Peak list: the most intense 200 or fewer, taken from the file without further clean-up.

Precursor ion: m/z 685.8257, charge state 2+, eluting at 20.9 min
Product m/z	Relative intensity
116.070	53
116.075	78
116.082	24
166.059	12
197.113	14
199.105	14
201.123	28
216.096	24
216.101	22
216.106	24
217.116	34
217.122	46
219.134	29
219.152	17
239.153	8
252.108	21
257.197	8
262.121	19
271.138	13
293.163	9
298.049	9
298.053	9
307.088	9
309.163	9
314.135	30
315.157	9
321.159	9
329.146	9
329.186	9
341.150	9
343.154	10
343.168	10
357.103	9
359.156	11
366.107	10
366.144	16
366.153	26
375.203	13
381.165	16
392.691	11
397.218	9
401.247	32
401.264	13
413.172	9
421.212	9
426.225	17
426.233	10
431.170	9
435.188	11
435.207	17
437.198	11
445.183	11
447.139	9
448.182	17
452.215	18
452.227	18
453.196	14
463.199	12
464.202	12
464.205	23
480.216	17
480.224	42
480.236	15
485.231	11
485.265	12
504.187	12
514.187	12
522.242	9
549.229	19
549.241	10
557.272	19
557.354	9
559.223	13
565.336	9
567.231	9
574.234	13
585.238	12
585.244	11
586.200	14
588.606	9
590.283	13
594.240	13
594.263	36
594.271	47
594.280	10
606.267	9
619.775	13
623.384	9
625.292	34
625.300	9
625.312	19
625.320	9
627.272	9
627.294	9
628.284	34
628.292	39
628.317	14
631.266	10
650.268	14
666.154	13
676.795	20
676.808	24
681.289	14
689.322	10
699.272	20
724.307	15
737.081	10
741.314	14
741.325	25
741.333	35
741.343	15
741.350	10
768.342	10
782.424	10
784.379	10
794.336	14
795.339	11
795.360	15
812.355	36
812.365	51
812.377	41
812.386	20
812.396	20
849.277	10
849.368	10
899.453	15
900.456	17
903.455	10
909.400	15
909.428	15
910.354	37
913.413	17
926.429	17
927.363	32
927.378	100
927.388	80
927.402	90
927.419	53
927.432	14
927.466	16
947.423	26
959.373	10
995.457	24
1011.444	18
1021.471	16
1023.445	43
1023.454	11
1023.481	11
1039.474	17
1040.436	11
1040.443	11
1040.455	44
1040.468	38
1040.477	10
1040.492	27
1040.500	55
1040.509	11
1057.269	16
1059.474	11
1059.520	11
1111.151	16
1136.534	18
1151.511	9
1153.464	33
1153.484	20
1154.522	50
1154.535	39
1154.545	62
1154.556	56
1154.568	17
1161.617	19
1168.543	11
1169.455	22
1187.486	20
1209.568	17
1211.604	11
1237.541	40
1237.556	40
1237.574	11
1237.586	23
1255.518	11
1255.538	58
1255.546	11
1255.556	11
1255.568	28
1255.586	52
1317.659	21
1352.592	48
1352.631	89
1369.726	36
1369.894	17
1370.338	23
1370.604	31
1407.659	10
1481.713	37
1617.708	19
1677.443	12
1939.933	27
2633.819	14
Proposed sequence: DLNHNFADLNTP, probability 99%
Formula: C59H87N17O21 | Monoisotopic mass: 1369.6262 Da | Explained intensity: 24% | Cleavages seen: 9 of 11 | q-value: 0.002 | Protein match: Probable carboxypeptidase X1 (CPXM1, Q96SM3) | Species: Homo sapiens | Order not shown by the fragments: L2-H4
Assignments:
mz,ion
116.070,y1
199.105,y2-H2O
201.123,a2
217.116,y2
314.135,y3-NH3
366.153,int. NHN
426.233,y4-H2O
448.182,int. NFAD
452.227,a4
463.199,b4-NH3
464.205,b8++
480.224,b4
594.263,b5
619.775,b11-NH3++
628.292,b11++
628.317,y11++
676.808,p-H2O++
724.307,b6-NH3
741.333,b6
812.365,b7
909.400,b8-H2O
910.354,b8-NH3
927.402,b8
1011.444,y9-NH3
1023.445,b9-NH3
1040.468,b9
1136.534,b10-H2O
1154.522,b10
1237.556,b11-H2O
1237.586,y11-H2O
1255.568,b11
1255.586,y11

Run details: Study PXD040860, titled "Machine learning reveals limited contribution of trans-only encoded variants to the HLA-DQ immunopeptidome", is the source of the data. The sample is from Homo sapiens. Recorded for this sample: run type: fraction series; strain: IHW09084; material: HLA-homozygous B lymphoblastoid cells; medium: RPMI with 15% fetal bovine serum and sodium pyruvate; extract: HLA-DQ-bound peptides (SPVL3 antibody affinity eluate); fraction: RP-HPLC fraction 20. No digest: the peptides were measured without adding a protease. Spectrometer: TripleTOF 5600.